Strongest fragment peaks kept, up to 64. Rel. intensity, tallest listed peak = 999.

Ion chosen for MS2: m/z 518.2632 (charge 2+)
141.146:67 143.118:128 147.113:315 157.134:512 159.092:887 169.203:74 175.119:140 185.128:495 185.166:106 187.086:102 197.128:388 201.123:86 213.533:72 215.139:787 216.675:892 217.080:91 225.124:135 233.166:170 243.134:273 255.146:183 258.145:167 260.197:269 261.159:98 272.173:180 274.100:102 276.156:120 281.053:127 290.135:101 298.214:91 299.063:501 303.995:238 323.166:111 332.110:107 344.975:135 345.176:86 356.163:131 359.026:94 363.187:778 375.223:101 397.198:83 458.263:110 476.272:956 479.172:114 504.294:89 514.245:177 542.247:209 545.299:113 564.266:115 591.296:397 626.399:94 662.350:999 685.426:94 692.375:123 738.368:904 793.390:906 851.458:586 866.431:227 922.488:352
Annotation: [(147.113, "y1+"), (276.156, "y2+"), (363.187, "y3+"), (476.272, "y4+"), (662.350, "y5+"), (793.390, "y6+"), (397.198, "y6++"), (243.134, "b2+"), (258.145, "y2-H2O+"), (345.176, "y3-H2O+"), (458.263, "y4-H2O+"), (323.166, "y5-NH3++"), (225.124, "b2-H2O+"), (356.163, "b3-H2O+"), (542.247, "b4-H2O+"), (215.139, "a2+"), (201.123, "internal LS"), (217.080, "internal SE"), (159.092, "immonium W")]
Proposed peptides:
* ELMWLSEK	99%
Mods: none; Monoisotopic mass: 1034.5107 Da; Explained intensity: 45%; Protein's organism: Bos taurus

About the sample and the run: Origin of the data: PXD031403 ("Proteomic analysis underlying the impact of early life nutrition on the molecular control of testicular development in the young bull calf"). Sample source (organism): Bos taurus. Proteolysis was carried out with trypsin. Mass spectrometer: Q Exactive. Fragmentation method: HCD.